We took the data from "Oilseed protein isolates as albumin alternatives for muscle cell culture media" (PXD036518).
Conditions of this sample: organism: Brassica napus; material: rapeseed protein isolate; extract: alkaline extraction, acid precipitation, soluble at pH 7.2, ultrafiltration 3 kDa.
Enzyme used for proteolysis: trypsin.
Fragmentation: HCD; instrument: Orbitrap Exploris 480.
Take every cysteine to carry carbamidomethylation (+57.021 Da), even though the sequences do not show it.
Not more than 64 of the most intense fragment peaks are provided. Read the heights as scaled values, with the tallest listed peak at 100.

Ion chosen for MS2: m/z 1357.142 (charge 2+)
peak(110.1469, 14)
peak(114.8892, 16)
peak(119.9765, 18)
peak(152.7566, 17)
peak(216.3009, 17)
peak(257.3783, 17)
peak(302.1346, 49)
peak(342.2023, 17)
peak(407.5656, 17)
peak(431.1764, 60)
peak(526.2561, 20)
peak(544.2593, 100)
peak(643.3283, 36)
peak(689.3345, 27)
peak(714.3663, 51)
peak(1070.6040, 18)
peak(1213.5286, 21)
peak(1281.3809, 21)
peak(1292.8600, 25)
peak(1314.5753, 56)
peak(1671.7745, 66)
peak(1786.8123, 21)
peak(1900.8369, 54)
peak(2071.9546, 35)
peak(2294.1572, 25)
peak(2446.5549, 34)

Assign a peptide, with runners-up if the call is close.
SDVELVAVNDPFITTEYMTYMFK
Match confidence: high

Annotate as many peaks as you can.
689.3345 y5, 1213.5286 y9, 1314.5753 y10 +T, 1671.7745 y13 +PFI, 1786.8123 y14 +D, 1900.8369 y15 +N, 302.1346 b3 +SDV, 431.1764 b4 +E, 544.2593 b5 +L, 643.3283 b6 +V, 714.3663 b7 +A, 526.2561 b5-H2O, 342.2023 int. VEL